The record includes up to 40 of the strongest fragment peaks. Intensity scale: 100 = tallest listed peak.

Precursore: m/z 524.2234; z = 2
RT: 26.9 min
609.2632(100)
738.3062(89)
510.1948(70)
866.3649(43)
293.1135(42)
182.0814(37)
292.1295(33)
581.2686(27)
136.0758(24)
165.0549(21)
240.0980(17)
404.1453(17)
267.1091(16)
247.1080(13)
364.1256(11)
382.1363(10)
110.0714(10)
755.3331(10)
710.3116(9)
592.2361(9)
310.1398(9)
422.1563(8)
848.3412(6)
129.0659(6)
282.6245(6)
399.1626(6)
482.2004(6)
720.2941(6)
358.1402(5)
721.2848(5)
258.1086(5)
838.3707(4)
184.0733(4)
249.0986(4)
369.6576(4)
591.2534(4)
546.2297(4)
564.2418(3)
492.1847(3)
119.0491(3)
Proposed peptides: {"HEDQVEQY": "99%"}
Formula: C44H62N12O18
Calculated mass: 1046.4305 Da
Explained intensity: 85%
Species: Homo sapiens
Precursor neutral mass: 1046.432 Da
Residues the ladder does not order: H1-E2
Fragment ions: 609.2632 -> b5, 738.3062 -> b6, 510.1948 -> b4, 866.3649 -> b7, 293.1135 -> y2-17, 182.0814 -> y1, 292.1295 -> y2-18, 581.2686 -> a5, 136.0758 -> immonium Y, 240.0980 -> int EQ-18, 267.1091 -> b2, 364.1256 -> b3-18, 382.1363 -> b3, 110.0714 -> immonium H, 710.3116 -> a6, 592.2361 -> b5-17, 310.1398 -> y2, 422.1563 -> y3-17, 482.2004 -> a4, 720.2941 -> b6-18, 721.2848 -> b6-17, 258.1086 -> int EQ, 838.3707 -> a7, 249.0986 -> b2-18, 369.6576 -> b6^2, 591.2534 -> b5-18, 492.1847 -> b4-18

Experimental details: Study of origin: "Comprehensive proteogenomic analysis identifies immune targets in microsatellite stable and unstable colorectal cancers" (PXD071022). Organism: Homo sapiens. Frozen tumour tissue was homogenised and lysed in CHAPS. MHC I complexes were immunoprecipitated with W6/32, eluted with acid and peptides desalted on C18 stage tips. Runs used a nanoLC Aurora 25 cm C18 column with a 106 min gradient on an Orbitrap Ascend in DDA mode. Sample details: material: primary tumor tissue (rectum); clinical group: rectum adenocarcinoma; extract: HLA class I peptides (W6/32 immunoprecipitation). The peptides were not produced by a protease digestion step. Recorded on Orbitrap Ascend.